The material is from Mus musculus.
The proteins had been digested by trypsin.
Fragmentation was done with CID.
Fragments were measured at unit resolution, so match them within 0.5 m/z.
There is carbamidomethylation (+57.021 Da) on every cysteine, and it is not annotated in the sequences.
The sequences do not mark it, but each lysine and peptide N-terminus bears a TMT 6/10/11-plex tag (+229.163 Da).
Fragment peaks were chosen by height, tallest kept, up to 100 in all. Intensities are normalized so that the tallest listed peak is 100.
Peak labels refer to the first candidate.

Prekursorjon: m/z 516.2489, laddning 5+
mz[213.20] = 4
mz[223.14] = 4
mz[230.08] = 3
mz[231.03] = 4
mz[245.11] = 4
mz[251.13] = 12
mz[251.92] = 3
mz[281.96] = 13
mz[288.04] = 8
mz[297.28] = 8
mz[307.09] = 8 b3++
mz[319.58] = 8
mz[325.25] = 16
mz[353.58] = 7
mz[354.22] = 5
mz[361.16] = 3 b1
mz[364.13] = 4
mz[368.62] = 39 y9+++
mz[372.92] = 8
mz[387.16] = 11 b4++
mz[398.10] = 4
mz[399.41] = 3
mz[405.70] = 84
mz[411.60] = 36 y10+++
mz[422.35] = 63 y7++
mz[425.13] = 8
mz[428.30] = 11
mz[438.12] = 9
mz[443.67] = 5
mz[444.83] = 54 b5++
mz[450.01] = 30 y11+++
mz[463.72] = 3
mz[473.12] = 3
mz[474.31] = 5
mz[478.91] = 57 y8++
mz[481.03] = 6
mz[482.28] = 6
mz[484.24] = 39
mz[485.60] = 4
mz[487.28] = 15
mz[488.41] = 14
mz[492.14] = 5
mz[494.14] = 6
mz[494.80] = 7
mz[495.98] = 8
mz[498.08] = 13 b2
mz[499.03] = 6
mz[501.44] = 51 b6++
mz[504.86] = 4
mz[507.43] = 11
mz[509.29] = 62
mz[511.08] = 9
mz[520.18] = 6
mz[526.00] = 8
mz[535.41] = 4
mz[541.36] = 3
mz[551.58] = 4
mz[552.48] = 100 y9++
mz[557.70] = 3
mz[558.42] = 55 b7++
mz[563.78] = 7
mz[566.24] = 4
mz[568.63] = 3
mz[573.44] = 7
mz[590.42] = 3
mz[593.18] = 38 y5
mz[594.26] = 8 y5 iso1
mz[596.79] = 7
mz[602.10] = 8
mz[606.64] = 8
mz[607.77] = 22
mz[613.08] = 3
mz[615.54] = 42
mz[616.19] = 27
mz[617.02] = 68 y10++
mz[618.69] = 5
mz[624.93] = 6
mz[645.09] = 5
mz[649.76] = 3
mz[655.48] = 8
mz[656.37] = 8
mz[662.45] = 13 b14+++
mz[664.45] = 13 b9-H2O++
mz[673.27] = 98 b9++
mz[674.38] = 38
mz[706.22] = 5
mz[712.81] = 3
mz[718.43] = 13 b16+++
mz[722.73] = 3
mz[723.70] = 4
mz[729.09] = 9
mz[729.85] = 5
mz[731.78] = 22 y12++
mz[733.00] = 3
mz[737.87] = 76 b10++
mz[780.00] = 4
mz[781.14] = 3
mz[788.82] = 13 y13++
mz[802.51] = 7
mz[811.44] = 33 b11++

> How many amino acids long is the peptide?
It has 19 residues.

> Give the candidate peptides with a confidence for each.
#1 MHDCDINDDEFLHLPAHLR, 0.99

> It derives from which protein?
Mitochondrial import inner membrane translocase subunit Tim29 (Timm29, Q8BGX2), residues 185 to 203.

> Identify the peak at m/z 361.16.
That's b1 at m/z 361.16, in other words the first residue (M), charge 1+.

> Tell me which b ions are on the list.
b1, b2, b3, b4, b5, b6, b7, b9, b10, b11, b14 and b16.